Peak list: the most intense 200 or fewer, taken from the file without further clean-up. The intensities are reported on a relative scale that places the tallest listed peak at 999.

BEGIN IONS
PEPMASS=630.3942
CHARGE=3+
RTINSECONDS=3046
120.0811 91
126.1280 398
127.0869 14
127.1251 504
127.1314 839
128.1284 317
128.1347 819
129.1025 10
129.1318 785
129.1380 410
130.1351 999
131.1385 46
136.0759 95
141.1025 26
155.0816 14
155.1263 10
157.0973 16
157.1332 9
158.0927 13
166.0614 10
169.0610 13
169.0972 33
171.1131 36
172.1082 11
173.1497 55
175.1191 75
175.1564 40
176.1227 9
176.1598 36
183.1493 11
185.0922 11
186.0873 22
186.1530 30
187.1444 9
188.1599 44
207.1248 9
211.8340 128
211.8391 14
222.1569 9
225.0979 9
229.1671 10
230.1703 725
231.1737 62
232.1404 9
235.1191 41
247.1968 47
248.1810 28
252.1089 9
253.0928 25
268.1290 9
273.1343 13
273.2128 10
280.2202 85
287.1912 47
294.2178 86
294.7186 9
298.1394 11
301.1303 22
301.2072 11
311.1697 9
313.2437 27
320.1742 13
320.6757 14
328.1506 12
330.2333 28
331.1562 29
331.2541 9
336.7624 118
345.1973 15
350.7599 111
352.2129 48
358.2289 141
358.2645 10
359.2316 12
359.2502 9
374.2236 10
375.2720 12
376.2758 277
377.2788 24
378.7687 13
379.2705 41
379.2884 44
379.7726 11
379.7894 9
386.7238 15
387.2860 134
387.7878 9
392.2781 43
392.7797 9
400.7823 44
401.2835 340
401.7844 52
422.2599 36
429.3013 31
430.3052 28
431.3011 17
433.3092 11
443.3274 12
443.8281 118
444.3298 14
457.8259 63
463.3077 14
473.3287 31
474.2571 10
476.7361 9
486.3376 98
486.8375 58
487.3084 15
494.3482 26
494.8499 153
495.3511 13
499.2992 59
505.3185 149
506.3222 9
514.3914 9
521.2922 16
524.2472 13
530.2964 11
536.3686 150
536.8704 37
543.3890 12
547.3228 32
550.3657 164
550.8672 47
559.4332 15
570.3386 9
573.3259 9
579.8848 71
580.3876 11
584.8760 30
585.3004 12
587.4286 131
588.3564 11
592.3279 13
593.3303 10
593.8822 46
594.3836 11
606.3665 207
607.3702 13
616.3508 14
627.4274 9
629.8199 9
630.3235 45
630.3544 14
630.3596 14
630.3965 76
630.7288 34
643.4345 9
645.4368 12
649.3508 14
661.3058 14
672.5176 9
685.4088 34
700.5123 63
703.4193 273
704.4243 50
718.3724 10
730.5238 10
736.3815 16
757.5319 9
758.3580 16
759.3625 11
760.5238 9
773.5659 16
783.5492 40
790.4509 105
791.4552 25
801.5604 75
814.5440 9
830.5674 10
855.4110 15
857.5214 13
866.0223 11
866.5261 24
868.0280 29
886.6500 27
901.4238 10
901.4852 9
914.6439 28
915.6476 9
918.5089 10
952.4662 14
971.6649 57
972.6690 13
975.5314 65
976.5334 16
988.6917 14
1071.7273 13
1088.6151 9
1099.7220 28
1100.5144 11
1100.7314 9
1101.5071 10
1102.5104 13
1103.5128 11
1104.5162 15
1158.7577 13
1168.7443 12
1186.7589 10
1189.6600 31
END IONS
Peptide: (tmt)-K(tmt)ITIGQSPTEK(tmt)
P(correct): 99%
Elemental formula: C76[13C]12H152N17[15N]3O24 | Theoretical neutral mass: 1888.1602 Da | Precursor mass error: +0.3 ppm | Explained intensity: 73% | Bond coverage: 10 of 10 | Organism: Mus musculus | Precursor neutral mass: 1888.161 Da
Peaks accounted for: reporter ion (126.1280); reporter ion (127.1251); reporter ion (127.1314); reporter ion (128.1284); reporter ion (128.1347); reporter ion (129.1318); reporter ion (129.1380); reporter ion (130.1351); reporter ion (131.1385); internal SP-CO (157.0973); internal GQ-CO (158.0927); internal IG (171.1131); internal SP (185.0922); internal GQ (186.0873); whole tag (230.1703); whole tag 13C (231.1737); b1++ (294.2178); b1++ 13C (294.7186); internal PTE (328.1506); b2++ (350.7599); y4++ (352.2129); y1-H2O+ (358.2645); y1-NH3+ (359.2502); y1+ (376.2758); y1+ 13C (377.2788); y5-H2O++ (386.7238); b3-H2O++ (392.2781); b3-H2O++ 13C (392.7797); b3++ (401.2835); b3++ 13C (401.7844); b4++ (457.8259); b5++ (486.3376); b5++ 13C (486.8375); y2-H2O+ (487.3084); y2+ (505.3185); y2+ 13C (506.3222); b6++ (550.3657); b6++ 13C (550.8672); a1+ (559.4332); b7-H2O++ (584.8760); b1+ (587.4286); y3-H2O+ (588.3564); b7++ (593.8822); b7++ 13C (594.3836); y3+ (606.3665); y3+ 13C (607.3702); p+++ (630.3965); p+++ 13C (630.7288); a2+ (672.5176); y4-H2O+ (685.4088); b2+ (700.5123); y4+ (703.4193); y4+ 13C (704.4243); a3+ (773.5659); b3-H2O+ (783.5492); y5+ (790.4509); y5+ 13C (791.4552); b3+ (801.5604); a4+ (886.6500); y6-NH3+ (901.4852); b4+ (914.6439); b4+ 13C (915.6476); y6+ (918.5089); b5+ (971.6649); b5+ 13C (972.6690); y7+ (975.5314); y7+ 13C (976.5334); a6+ (1071.7273); y8+ (1088.6151); b6+ (1099.7220); b6+ 13C (1100.7314); a7+ (1158.7577); b7-H2O+ (1168.7443); b7+ (1186.7589); y9+ (1189.6600)

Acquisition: Species of origin: Mus musculus. Conditions of this sample: material: liver. Proteolysis: trypsin. The experiment used Q Exactive HF as its mass spectrometer.